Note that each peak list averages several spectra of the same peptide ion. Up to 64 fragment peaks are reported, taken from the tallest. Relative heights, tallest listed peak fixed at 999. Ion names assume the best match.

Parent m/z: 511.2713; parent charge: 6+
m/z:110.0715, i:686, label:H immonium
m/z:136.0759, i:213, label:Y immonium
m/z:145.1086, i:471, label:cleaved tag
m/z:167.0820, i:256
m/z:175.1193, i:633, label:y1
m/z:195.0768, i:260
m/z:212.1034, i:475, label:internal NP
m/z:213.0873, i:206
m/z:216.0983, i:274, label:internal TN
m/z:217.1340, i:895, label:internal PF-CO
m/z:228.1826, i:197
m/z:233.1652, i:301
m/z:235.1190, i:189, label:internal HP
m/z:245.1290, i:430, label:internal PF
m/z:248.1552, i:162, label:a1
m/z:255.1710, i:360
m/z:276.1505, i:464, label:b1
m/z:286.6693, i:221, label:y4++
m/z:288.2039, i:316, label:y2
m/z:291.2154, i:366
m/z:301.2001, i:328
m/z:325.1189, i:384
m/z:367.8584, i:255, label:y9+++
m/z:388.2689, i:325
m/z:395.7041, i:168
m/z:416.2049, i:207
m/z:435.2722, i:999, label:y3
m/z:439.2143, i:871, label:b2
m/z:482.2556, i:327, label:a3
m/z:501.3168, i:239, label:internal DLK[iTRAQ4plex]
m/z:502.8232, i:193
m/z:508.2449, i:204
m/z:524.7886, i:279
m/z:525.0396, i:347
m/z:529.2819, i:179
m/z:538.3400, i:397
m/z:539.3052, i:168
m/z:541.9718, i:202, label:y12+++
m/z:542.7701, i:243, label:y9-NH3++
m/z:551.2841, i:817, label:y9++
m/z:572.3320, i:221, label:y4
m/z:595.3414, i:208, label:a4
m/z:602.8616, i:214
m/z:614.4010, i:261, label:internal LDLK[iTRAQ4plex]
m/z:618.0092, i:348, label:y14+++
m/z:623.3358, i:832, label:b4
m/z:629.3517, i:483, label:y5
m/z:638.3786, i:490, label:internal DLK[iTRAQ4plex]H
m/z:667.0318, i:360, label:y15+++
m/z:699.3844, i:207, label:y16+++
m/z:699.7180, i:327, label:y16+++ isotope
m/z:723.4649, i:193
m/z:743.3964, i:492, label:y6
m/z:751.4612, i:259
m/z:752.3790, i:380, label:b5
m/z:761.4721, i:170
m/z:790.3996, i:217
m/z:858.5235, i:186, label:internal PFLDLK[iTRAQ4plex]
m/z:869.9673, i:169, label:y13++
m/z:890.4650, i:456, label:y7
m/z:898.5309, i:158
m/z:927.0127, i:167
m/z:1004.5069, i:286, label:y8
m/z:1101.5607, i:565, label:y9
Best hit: [iTRAQ4plex]-MYALETNPFLDLK[iTRAQ4plex]HPNFNGHFIR
Probability correct: 99%
PTMs: an iTRAQ 4-plex tag on the N-terminus and an iTRAQ 4-plex tag on K13; Formula: C137[13C]6H212N36[15N]2O35S; Calculated monoisotopic mass: 3061.5840 Da; Explained intensity: 71%; Cleavages seen: 18 of 22; Residues the ladder does not order: A3-L4, T6-N7, L12-H14

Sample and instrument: The sample was prepared from Plasmodium falciparum. Precursor fragmentation: HCD.